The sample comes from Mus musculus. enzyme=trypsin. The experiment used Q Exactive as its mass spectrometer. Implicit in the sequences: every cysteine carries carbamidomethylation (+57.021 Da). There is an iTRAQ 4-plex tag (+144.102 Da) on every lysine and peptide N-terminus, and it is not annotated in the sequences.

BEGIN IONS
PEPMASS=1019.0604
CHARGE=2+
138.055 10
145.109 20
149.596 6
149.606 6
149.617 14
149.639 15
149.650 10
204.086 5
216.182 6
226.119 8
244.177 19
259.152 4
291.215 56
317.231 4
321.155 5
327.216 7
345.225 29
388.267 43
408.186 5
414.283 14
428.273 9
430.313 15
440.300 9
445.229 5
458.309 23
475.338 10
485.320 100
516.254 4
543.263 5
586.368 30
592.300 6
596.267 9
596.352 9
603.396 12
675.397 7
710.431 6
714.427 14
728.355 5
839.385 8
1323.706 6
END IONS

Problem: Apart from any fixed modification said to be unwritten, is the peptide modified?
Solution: No, there is none to report.

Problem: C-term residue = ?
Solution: Lysine [K].

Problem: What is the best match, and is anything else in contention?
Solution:
* VTIQQPGPSSTSPQPPK | very strong

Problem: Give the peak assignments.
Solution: tag ion = 145.109 | a(1) = 216.182 | internal QP = 226.119 | b(1) = 244.177 | y(1) = 291.215 | a(2) = 317.231 | b(2)-18 = 327.216 | b(2) = 345.225 | y(2) = 388.267 | a(3) = 430.313 | b(3)-18 = 440.300 | b(3) = 458.309 | y(3) = 485.320 | b(4) = 586.368 | y(4)-17 = 596.352 | y(5) = 710.431 | b(5) = 714.427 | y(12) = 1323.706

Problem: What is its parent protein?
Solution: Axonemal dynein light intermediate polypeptide 1 (Dnali1, Q8BVN8), residues 33 to 49.

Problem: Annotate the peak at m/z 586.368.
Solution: m/z 586.368 represents b(4), namely the first 4 residues (VTIQ), charge 1+.